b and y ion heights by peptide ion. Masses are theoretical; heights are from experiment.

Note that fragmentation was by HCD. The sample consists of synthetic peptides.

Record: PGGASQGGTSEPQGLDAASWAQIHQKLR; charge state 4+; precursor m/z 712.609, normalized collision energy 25
175.1190 2 y1
212.1030 1 b3
283.1401 8 b4
288.2030 1 y2
370.1721 3 b5
393.8964 1 y9+++
397.7534 1 y6++
416.2980 1 y3
497.3012 2 y8++
498.2307 7 b6
544.3566 3 y4
555.2521 2 b7
590.3409 3 y9++
607.9955 1 y16+++
612.2736 3 b8
633.8569 11 y10++
640.3464 100 y17+++
669.3755 12 y11++
681.4155 5 y5
704.8940 16 y12++
712.3713 11 y19+++
713.3213 20 b9
762.4075 38 y13++
794.4995 2 y6
800.3533 5 b10
818.9495 7 y14++
847.4603 60 y15++
922.5581 3 y7
929.3959 39 b11
960.0159 69 y17++
993.5952 3 y8
1024.5372 3 y18++
1068.0532 3 y19++
1154.5072 1 b13
1211.5287 3 b14
1266.7065 1 y10

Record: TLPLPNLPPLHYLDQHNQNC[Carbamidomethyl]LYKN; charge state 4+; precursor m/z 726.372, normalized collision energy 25
133.0608 1 y1
215.1390 20 b2
261.1557 2 y2
312.1918 4 b3
424.2191 1 y3
425.2758 2 b4
616.2812 3 y14+++
659.8015 6 y10++
718.6777 7 y17+++
756.3724 3 y18+++
773.8570 1 y12++
789.3952 1 b20+++
794.3867 2 y19+++
811.3767 1 y6
826.7376 100 y20+++
855.3887 2 y13++
864.4323 4 y21+++
896.7832 19 y22+++
923.9181 2 y14++
939.4353 1 y7
1028.9866 3 y16++
1077.5129 15 y17++
1134.0549 2 y18++
1191.0764 1 y19++
1239.6028 7 y20++

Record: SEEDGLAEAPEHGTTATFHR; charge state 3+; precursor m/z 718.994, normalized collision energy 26
175.1190 4 y1
217.0819 46 b2
312.1779 2 y2
346.1245 11 b3
459.2463 1 y3
461.1514 8 b4
514.2570 5 y9++
518.1729 3 b5
560.2939 1 y4
627.3047 36 y11++
631.2570 7 b6
662.8233 39 y12++
702.2941 4 b7
727.3445 37 y13++
732.3787 2 y6
762.8631 100 y14++
819.4052 15 y15++
831.3367 2 b8
833.4265 2 y7
847.9159 40 y16++
890.4479 9 y8
905.4294 40 y17++
969.9507 52 y18++
1027.5068 3 y9
1253.6022 8 y11
1324.6393 2 y12

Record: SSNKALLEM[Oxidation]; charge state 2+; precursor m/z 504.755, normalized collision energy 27
166.0532 100 y1
175.0713 12 b2
289.1143 2 b3
295.0958 28 y2
408.1799 25 y3
417.2092 8 b4
422.2322 3 b8++
461.2391 2 y8++
488.2463 12 b5
521.2640 6 y4
592.3011 5 y5
601.3304 34 b6
714.4145 41 b7
720.3961 8 y6
834.4390 23 y7
843.4570 37 b8
921.4710 4 y8

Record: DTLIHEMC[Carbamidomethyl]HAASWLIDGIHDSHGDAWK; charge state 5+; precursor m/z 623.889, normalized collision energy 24
147.1128 3 y1
217.0819 3 b2
330.1660 4 b3
351.4897 2 y9+++
400.6879 7 y7++
404.2292 3 y3
408.1915 12 y11+++
446.5338 7 y12+++
458.2014 2 y8++
484.2285 12 y13+++
518.2272 2 b13+++
519.2562 1 y4
521.9232 3 y14+++
526.7308 14 y9++
569.2444 4 b9++
576.2776 3 y5
583.2729 3 y10++
604.7630 6 b10++
611.7836 22 y11++
640.2816 4 b11++
669.2971 100 y12++
683.7975 12 b12++
706.0047 2 y19+++
709.3515 2 b6
725.8391 38 y13++
734.3470 2 b19+++
772.6894 4 b20+++
776.8372 19 b13++
782.3812 5 y14++
833.3793 39 b14++
847.3864 1 b22+++
889.9213 2 b15++
915.3955 2 y8
918.9368 2 y16++
947.4348 3 b16++
975.9455 4 b17++

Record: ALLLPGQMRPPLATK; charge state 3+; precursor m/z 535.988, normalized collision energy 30
147.1128 4 y1
185.1284 18 b2
248.1605 4 y2
298.2125 16 b3
319.1976 2 y3
411.2966 1 b4
521.2973 1 y9++
549.8080 3 y10++
598.3344 100 y11++
626.3872 3 y6
654.8765 23 y12++
711.4185 14 y13++
782.4883 1 y7
913.5288 1 y8
1041.5874 1 y9
1098.6088 2 y10
1174.6765 1 b11
1195.6616 5 y11

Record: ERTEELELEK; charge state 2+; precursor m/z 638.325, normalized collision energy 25
147.1128 86 y1
276.1554 58 y2
286.1510 10 b2
379.6876 3 b6++
387.1987 3 b3
389.2395 57 y3
444.2089 17 b7++
500.7509 10 b8++
516.2413 12 b4
518.2820 12 y4
565.2722 5 b9++
573.8037 100 y9++
631.3661 20 y5
645.2839 27 b5
758.3679 22 b6
760.4087 10 y6
887.4105 89 b7
889.4513 3 y7
990.4990 11 y8
1000.4946 62 b8
1129.5371 78 b9